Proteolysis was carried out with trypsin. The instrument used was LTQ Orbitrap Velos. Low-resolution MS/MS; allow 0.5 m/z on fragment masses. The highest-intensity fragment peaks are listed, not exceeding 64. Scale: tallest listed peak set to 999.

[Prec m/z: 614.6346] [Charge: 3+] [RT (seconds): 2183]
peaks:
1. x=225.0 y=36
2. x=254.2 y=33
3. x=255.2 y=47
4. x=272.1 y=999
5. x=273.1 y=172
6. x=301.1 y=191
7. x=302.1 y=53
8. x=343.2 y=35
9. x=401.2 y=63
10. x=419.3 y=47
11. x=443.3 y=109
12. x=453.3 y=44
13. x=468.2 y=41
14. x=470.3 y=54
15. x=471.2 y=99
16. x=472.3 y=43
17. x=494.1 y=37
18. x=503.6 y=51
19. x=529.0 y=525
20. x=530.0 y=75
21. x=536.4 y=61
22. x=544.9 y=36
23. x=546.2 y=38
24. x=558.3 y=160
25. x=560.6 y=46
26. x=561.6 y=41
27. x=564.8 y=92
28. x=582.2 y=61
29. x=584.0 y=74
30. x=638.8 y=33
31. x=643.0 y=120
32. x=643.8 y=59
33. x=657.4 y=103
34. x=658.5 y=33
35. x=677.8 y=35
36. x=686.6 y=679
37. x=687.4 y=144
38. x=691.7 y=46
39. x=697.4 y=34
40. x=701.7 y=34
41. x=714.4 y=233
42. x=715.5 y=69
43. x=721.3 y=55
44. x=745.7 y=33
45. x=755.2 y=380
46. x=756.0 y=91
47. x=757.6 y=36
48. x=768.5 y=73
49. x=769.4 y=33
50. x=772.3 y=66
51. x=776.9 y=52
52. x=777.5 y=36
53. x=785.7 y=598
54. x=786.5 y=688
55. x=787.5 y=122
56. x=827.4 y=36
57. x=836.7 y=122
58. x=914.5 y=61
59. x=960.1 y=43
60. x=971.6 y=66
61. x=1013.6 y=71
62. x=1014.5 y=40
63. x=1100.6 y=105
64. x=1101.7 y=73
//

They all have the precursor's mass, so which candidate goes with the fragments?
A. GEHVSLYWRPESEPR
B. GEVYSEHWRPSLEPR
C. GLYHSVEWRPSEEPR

The peptide is GLYHSVEWRPSEEPR (C). Number of matched b and y ions: 10 for A, 7 for B and 16 for C.

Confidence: almost certain
Fragment annotation:
255.2  y2-NH3
272.1  y2
401.2  y3
443.3  a4
453.3  b4-H2O
471.2  b4
472.3  b4 iso1
529.0  y8++
558.3  b5
564.8  b9++
643.0  y10++
657.4  b6
658.5  b6 iso1
686.6  y11++
714.4  y6
715.5  y6 iso1
755.2  y12++
785.7  b13++
836.7  y13++